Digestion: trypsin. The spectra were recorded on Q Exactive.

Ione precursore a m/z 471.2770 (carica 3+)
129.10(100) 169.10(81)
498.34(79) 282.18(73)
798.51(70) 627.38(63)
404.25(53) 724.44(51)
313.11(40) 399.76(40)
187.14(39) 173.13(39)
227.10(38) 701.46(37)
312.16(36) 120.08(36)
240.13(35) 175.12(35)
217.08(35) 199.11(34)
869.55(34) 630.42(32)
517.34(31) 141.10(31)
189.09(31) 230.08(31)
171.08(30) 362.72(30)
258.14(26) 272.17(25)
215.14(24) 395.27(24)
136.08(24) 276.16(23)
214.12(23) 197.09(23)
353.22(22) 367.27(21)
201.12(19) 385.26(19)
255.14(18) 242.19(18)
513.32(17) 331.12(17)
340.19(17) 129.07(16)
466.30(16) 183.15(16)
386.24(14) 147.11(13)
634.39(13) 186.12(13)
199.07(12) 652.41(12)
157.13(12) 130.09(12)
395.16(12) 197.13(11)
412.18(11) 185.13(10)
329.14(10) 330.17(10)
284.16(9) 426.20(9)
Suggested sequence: VNDTIAPALIKEK
Confidence in the match: 99%
Formula: C63H110N16O20 | Precursor error: +0.7 ppm | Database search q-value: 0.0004 | Measured neutral mass: 1410.809 Da | Specificity: one end was not made by the enzyme
Identified fragments:
129.10  y1-H2O
130.09  y1-NH3
147.11  y1
186.12  a2
197.09  b2-NH3
214.12  b2
240.13  int APA
258.14  y2-H2O
276.16  y2
282.18  int IAP
312.16  int DTI-H2O
313.11  int NDT-H2O
329.14  b3
330.17  int DTI
331.12  int NDT
353.22  int IAPA
386.24  y3-H2O
395.27  int PALI
399.76  y7++
404.25  y3
412.18  b4-H2O
517.34  y4
630.42  y5
652.41  int PALIKE
701.46  y6
798.51  y7
869.55  y8